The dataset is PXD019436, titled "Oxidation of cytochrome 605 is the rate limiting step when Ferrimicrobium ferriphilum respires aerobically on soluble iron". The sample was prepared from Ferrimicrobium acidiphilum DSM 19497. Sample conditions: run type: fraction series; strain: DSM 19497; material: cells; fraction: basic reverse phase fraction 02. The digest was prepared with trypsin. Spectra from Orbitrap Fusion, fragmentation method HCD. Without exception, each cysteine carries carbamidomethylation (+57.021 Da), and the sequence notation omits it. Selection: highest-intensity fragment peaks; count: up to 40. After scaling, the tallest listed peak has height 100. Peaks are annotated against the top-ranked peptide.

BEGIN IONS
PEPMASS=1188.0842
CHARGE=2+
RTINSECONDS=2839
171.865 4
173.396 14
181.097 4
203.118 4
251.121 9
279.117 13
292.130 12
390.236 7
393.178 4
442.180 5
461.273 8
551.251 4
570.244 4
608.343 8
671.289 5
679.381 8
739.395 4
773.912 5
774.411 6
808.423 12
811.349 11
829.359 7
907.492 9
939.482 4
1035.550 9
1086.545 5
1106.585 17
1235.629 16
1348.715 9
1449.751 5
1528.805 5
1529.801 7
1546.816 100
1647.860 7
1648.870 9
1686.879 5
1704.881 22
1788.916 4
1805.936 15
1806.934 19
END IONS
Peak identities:
251.121  a2
279.117  b2
292.130  int(YQ)
390.236  y4
393.178  int(YQT)
442.180  b3
461.273  y5
570.244  b4
608.343  y6
671.289  b5
679.381  y7
773.912  y15^2+
774.411  y15^2+ isotope
808.423  y8
811.349  b7-H2O
829.359  b7
907.492  y9
1035.550  y10
1106.585  y11
1235.629  y12
1348.715  y13
1449.751  y14
1528.805  y15-H2O
1529.801  y15-NH3
1546.816  y15
1647.860  y16
1648.870  y16 isotope
1686.879  y17-H2O
1704.881  y17
1788.916  y18-NH3
1805.936  y18
1806.934  y18 isotope
Sequence: FMYQTGTPTLQ(deam)AQVEAFATAAK, 0.99
Modified residues: deamidation on Q11
Formula: C107H163N25O34S
Matched intensity: 90%
Order not fixed by the main ion series: F1-M2, T19-K22